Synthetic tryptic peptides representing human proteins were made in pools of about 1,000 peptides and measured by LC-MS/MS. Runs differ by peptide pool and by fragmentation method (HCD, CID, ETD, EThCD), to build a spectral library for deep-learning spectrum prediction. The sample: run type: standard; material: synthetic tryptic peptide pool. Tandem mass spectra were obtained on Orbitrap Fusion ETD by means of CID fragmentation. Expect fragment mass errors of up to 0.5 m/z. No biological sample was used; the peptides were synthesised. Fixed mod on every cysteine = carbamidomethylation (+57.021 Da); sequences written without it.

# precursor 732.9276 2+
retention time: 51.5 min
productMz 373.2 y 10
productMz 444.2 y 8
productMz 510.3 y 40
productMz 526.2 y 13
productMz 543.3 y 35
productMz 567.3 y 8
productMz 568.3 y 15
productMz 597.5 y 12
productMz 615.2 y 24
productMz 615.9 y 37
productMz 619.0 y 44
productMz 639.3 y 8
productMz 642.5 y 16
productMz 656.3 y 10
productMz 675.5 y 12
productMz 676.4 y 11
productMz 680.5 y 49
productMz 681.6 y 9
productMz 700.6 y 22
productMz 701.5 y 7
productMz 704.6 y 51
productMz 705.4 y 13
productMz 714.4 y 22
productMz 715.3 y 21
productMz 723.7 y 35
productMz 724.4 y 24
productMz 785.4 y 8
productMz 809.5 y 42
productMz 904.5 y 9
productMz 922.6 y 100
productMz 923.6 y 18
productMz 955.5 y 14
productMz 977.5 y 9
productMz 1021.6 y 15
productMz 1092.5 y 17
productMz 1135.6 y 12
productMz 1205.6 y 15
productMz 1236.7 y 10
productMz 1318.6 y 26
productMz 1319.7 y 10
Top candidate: DITNVLEGIHLIK (prob. 99%)
Mods: none; Chemical formula: C66H113N17O20; Theoretical neutral mass: 1463.8348 Da; Error: +4.0 ppm; Backbone bonds with an ion: 11 of 12; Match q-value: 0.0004; Stretches of unproven order: G8-I9
Explained peaks:
373.2 → y3
444.2 → b4
510.3 → y4
526.2 → b5-NH3
543.3 → b5
568.3 → y10 2+
619.0 → y11 2+
639.3 → b6-NH3
656.3 → b6
675.5 → y12 2+
680.5 → y6
681.6 → y6 13C
723.7 → prec-H2O 2+
785.4 → b7
809.5 → y7
904.5 → y8-H2O
922.6 → y8
923.6 → y8 13C
955.5 → b9
1021.6 → y9
1092.5 → b10
1135.6 → y10
1205.6 → b11
1236.7 → y11
1318.6 → b12
1319.7 → b12 13C